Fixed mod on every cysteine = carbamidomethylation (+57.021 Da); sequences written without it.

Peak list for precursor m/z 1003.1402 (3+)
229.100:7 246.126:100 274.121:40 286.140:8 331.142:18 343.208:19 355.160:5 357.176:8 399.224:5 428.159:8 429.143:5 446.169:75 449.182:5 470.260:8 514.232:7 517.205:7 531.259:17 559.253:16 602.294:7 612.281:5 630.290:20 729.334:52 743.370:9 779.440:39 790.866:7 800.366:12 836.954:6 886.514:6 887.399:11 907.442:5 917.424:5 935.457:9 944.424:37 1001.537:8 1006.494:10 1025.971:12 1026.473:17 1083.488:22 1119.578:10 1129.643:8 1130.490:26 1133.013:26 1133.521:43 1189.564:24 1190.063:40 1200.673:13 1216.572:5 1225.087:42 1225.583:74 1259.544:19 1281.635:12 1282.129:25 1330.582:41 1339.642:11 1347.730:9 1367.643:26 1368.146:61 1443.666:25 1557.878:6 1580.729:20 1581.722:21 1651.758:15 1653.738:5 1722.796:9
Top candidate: CLGDIALVDAEQAAHLAEWGSAPCEPAR
Chance of being right: 0.99
PTMs: only the fixed ones; Theoretical neutral mass: 3006.3964 Da; Mass error: +0.8 ppm; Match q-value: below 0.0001; From protein: PvdL (pvdL, Q9I157); Organism: Pseudomonas aeruginosa; Residues whose order the peaks leave open: C1-L2, A10-Q12, E18-W19, P23-E25, P26-R28
Peak annotations: 246.13 [a(2)], 274.12 [b(2)], 286.14 [internal LGD], 331.14 [b(3)], 343.21 [y(3)], 357.18 [internal GDIA], 399.22 [internal LGDI], 428.16 [b(4)-H2O], 446.17 [b(4)], 531.26 [a(5)], 559.25 [b(5)], 602.29 [a(6)], 612.28 [b(6)-H2O], 630.29 [b(6)], 729.33 [y(6)], 743.37 [b(7)], 790.87 [y(14)++], 800.37 [y(7)], 887.40 [y(8)], 917.42 [y(17)-NH3++], 944.42 [y(9)], 1025.97 [y(19)++], 1026.47 [y(19)++ M+1], 1083.49 [y(20)++], 1133.01 [y(21)++], 1133.52 [y(21)++ M+1], 1189.56 [y(22)++], 1190.06 [y(22)++ M+1], 1216.57 [y(23)-NH3++], 1225.09 [y(23)++], 1225.58 [y(23)++ M+1], 1259.54 [y(11)], 1330.58 [y(12)], 1367.64 [y(26)++], 1368.15 [y(26)++ M+1], 1443.67 [y(13)], 1580.73 [y(14)], 1581.72 [y(14) M+1], 1651.76 [y(15)], 1722.80 [y(16)]

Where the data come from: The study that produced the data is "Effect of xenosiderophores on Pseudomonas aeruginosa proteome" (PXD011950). The sample analysed here came from Pseudomonas aeruginosa PAO1. Experimental condition: strain: PAO1; material: cell lysate; medium: iron-starvation medium. Proteins were digested with trypsin. Run on Q Exactive.